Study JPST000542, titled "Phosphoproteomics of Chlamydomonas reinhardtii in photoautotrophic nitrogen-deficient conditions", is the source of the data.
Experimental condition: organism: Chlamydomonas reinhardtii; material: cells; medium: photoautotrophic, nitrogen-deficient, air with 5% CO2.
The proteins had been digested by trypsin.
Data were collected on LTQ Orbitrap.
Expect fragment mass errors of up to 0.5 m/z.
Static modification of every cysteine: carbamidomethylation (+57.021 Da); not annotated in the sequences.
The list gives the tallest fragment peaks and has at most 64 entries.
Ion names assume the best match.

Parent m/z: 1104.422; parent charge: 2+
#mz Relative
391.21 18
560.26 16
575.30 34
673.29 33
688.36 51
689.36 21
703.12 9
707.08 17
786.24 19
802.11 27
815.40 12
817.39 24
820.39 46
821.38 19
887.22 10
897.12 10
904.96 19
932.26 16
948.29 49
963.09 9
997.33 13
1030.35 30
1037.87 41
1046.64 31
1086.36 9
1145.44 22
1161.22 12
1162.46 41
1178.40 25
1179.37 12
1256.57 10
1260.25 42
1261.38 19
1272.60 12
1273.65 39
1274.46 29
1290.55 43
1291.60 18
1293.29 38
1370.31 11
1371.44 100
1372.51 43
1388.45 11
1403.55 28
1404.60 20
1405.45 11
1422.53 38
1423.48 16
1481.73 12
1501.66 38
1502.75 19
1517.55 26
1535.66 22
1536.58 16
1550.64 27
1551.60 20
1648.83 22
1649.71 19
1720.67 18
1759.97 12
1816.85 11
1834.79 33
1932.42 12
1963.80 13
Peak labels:
m/z 391.21: y3 +DEK
m/z 673.29: y5 +S[+79.9663]D
m/z 786.24: y6 +L
m/z 1030.35: y8 +DE
m/z 1145.44: y9 +D
m/z 1260.25: y10 +D
m/z 1388.45: y11 +Q
m/z 1501.66: y12 +I
m/z 1648.83: y13 +F
m/z 560.26: b5
m/z 707.08: b6 +F
m/z 820.39: b7 +I
m/z 948.29: b8 +Q
m/z 1178.40: b10 +DD
m/z 1293.29: b11 +D
m/z 1422.53: b12 +E
m/z 1535.66: b13 +L
m/z 1932.42: b16 +S[+79.9663]DD
m/z 575.30: y5-H3PO4
m/z 688.36: y6-H3PO4
m/z 817.39: y7-H3PO4
m/z 932.26: y8-H3PO4
m/z 1162.46: y10-H3PO4
m/z 1290.55: y11-H3PO4
m/z 1403.55: y12-H3PO4
m/z 1550.64: y13-H3PO4
m/z 904.96: y15-H3PO4++
m/z 1517.55: b13-H2O
m/z 1834.79: b16-H3PO4
m/z 1963.80: b17-H3PO4
m/z 821.38: b7 isotope
m/z 1179.37: b10 isotope
m/z 1261.38: y10 isotope
m/z 1291.60: y11-H3PO4 isotope
m/z 1423.48: b12 isotope
m/z 1502.75: y12 isotope
m/z 1536.58: b13 isotope
m/z 1551.60: y13-H3PO4 isotope
m/z 1649.71: y13 isotope
Call: VSDEEFIQDDDELS[+79.9663]DDEK (0.99)
Modifications: phosphorylation on S14; Formula: C87H131N20O45P; Matched intensity: 65%; Cleavages seen: 11 of 17; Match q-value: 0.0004